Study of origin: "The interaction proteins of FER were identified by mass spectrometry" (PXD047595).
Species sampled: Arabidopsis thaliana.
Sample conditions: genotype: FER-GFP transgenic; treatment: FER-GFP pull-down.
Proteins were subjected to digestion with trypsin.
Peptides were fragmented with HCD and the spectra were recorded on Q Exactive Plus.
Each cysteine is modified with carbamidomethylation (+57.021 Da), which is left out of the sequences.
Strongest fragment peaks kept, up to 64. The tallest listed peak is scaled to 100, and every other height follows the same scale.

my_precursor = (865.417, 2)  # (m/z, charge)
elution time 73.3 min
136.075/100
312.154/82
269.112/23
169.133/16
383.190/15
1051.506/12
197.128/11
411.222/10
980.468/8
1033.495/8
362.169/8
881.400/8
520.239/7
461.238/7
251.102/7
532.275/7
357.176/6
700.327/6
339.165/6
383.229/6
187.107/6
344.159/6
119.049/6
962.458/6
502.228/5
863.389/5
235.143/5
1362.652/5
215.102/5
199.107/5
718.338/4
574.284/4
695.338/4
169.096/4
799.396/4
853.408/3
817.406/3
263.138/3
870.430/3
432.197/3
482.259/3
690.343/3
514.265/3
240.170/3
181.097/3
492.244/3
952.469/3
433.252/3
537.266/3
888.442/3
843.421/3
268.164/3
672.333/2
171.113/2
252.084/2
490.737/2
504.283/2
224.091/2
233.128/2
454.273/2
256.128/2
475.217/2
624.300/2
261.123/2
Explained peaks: 269.112 y(2) +YS, 261.123 b(2) +YP, 362.169 b(3) +T, 520.239 b(5) +GT, 718.338 b(7) +PT, 881.400 b(8) +Y, 980.468 b(9) +V, 1051.506 b(10) +A, 1362.652 b(13) +PVD, 251.102 y(2)-H2O, 344.159 b(3)-H2O, 502.228 b(5)-H2O, 700.327 b(7)-H2O, 863.389 b(8)-H2O, 962.458 b(9)-H2O, 1033.495 b(10)-H2O, 233.128 a(2), 492.244 a(5), 690.343 a(7), 853.408 a(8), 952.469 a(9), 169.096 AP internal, 169.133 PV-CO internal, 171.113 VA internal, 181.097 PT-H2O internal, 187.107 VD-CO internal, 197.128 PV internal, 199.107 PT internal, 215.102 VD internal, 235.143 YV-CO internal, 256.128 PTG internal, 263.138 YV internal, 268.164 VAP internal, 312.154 PVD internal, 357.176 PTGT internal, 383.190 APVD internal, 411.222 PVDV internal, 461.238 PTYV internal, 532.275 PTYVA internal, 574.284 PVDVY internal, 136.075 immonium Y
Rank 1: YPTGTPTYVAPVDVYS, confident, 99%
Modified residues: none
Theoretical neutral mass: 1728.8247 Da
Bond coverage: 9 of 15
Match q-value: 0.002
Measured neutral mass: 1728.819 Da
Cleavage: one end was not made by the enzyme
Order taken from the database: Y1-P2, G4-T5, P6-T7, P11-D13, Y15-S16